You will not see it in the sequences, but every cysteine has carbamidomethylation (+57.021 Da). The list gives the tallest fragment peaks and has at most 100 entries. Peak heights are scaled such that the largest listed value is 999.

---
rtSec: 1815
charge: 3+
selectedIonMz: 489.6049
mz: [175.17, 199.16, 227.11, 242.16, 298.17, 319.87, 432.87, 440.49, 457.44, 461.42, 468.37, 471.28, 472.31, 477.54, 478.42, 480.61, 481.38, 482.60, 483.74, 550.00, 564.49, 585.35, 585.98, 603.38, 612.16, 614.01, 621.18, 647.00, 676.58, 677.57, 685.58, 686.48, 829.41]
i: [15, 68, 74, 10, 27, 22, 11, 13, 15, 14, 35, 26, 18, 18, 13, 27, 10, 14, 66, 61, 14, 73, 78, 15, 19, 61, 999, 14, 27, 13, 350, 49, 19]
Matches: {"PEAALRPEVSLER": "confident"}
Chemical formula: C63H107N19O21
Theoretical neutral mass: 1465.7889 Da
Cleavages seen: 5 of 12
Order not shown by the fragments: L5-R6, P7-R13
Peak identities: 199.16 (a(2)); 227.11 (b(2)); 298.17 (b(3)); 319.87 (b(6)^2); 483.74 (prec-H2O^3); 550.00 (y(9)^2); 621.18 (y(11)^2); 676.58 (y(12)-H2O^2); 685.58 (y(12)^2)

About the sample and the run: Sample conditions: run type: standard; material: synthetic tryptic peptide pool. Mass spectrometer Orbitrap Fusion ETD, fragmentation CID. Fragment tolerance: 0.5 m/z. The sample consists of synthetic peptides.